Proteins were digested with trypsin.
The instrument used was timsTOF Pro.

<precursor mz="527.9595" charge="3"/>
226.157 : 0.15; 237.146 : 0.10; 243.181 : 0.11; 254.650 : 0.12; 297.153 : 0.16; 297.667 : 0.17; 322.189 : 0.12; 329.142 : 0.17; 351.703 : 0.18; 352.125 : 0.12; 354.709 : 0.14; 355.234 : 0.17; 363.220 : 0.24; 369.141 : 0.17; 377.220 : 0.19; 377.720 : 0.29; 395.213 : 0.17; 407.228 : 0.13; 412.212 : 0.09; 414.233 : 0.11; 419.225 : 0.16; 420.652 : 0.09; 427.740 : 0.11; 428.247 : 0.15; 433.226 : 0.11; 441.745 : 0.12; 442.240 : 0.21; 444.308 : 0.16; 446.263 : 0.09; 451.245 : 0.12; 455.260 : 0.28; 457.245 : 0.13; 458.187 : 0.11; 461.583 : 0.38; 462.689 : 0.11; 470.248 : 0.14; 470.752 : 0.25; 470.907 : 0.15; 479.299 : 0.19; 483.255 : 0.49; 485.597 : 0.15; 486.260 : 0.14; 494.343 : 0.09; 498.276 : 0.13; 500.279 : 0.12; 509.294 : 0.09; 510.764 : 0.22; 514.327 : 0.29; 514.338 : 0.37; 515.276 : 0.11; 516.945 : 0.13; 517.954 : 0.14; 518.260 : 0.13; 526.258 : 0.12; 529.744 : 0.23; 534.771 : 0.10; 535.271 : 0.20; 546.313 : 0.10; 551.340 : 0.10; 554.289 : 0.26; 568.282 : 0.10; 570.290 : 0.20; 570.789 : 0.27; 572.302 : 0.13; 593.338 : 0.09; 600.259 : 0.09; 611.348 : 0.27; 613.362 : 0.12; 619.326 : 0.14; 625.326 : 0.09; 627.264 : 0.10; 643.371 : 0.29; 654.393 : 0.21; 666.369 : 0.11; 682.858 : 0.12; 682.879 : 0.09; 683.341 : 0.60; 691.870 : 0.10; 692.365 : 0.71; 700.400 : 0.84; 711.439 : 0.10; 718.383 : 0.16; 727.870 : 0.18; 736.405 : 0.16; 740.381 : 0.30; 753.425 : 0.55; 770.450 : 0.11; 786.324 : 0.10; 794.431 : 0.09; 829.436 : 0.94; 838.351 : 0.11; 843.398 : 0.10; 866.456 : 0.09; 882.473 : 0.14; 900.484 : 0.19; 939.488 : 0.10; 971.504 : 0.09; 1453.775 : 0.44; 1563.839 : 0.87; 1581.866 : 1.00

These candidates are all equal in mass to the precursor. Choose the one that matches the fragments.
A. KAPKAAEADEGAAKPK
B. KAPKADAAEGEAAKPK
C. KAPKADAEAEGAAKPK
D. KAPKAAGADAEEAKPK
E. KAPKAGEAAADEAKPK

Final answer: B, KAPKADAAEGEAAKPK. Tally of matched b and y ions: 9 for A, 20 for B, 13 for C, 4 for D and 8 for E.

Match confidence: very strong
Interpreted peaks: 514.338 [y(5)], 643.371 [y(6)], 322.189 [y(6)²⁺], 700.400 [y(7)], 829.436 [y(8)], 900.484 [y(9)], 971.504 [y(10)], 486.260 [y(10)²⁺], 691.870 [y(14)²⁺], 461.583 [y(14)³⁺], 1453.775 [y(15)], 611.348 [b(6)], 753.425 [b(8)], 377.220 [b(8)²⁺], 882.473 [b(9)], 441.745 [b(9)²⁺], 939.488 [b(10)], 470.248 [b(10)²⁺], 534.771 [b(11)²⁺], 570.290 [b(12)²⁺], 718.383 [b(15)²⁺], 226.157 [y(2)-H2O], 355.234 [y(3)-NH3], 535.271 [y(11)-NH3²⁺], 570.789 [y(12)-NH3²⁺], 682.858 [y(14)-H2O²⁺], 683.341 [y(14)-NH3²⁺], 479.299 [b(5)-NH3], 593.338 [b(6)-H2O], 297.667 [b(6)-NH3²⁺], 736.405 [b(8)-NH3], 433.226 [b(9)-NH3²⁺], 526.258 [b(11)-NH3²⁺], 1581.866 [prec], 483.255 [internal-PKADA]